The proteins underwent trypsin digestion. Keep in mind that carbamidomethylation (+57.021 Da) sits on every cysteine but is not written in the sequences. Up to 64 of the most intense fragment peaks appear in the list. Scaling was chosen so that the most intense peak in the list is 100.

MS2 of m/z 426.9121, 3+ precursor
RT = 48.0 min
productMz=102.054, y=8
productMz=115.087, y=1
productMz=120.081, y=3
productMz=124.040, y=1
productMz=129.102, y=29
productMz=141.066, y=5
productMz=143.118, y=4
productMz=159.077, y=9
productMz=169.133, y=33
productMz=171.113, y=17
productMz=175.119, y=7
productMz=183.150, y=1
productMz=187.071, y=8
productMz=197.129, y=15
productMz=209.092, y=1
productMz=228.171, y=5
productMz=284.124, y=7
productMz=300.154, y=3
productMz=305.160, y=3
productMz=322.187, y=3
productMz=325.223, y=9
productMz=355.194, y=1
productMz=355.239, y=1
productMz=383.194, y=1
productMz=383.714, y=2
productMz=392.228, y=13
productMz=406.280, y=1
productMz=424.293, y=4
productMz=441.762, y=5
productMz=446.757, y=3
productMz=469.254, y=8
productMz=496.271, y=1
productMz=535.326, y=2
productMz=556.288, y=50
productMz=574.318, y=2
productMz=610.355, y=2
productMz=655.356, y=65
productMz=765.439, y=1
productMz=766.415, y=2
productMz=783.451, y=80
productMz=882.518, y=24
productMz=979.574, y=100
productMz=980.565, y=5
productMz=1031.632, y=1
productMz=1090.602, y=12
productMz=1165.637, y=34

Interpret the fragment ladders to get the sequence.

Precursor m/z 426.9121 at 3+ works out to 1277.714 Da neutral mass.

Stepping through the y ions from the C-terminus, beginning from water plus a proton (19.018):
y1 175.119: +156.101 = R
y2 322.187: +147.068 = F
y3 469.254: +147.067 = F
y4 556.288: +87.034 = S
y5 655.356: +99.068 = V
y6 783.451: +128.095 = K
y7 882.518: +99.067 = V
y8 979.574: +97.056 = P
y? 1165.637: +186.063 = tentatively W, or A + D, or E + G, order unknown
Interval from the last y ion to the full peptide (MH+): 113.08 = L/I

The b series goes from the N-terminus, and its starting value is a proton (1.007):
b2 171.113: +170.106 = tentatively A + V, or G + L/I, order unknown
b3 300.154: +129.041 = E
b5 496.271: +196.117 = tentatively P + V, order unknown

b 171.113 plus y 1165.637 differs from the neutral mass plus two protons by 57.02 = G

With a calculated mass of 1277.713 Da, IGEPVKVSFFR is the matched peptide. The masses do not tell L from I, so that choice is not read from the ladders.

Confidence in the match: high, 99%
Fragment ions: 175.12: y1, 322.19: y2, 469.25: y3, 556.29: y4, 655.36: y5, 783.45: y6, 392.23: y6++, 882.52: y7, 441.76: y7++, 979.57: y8, 1165.64: y10, 171.11: b2, 300.15: b3, 496.27: b5, 305.16: y2-NH3, 765.44: y6-H2O, 383.71: y6-NH3++, 1090.60: y9-H2O, 574.32: y10-H2O++, 143.12: a2, 159.08: int GE-CO, 169.13: int PV-CO, 187.07: int GE, 197.13: int PV, 228.17: int VK, 284.12: int GEP, 325.22: int PVK, 383.19: int GEPV, 424.29: int PVKV, 102.05: immonium E, 120.08: immonium F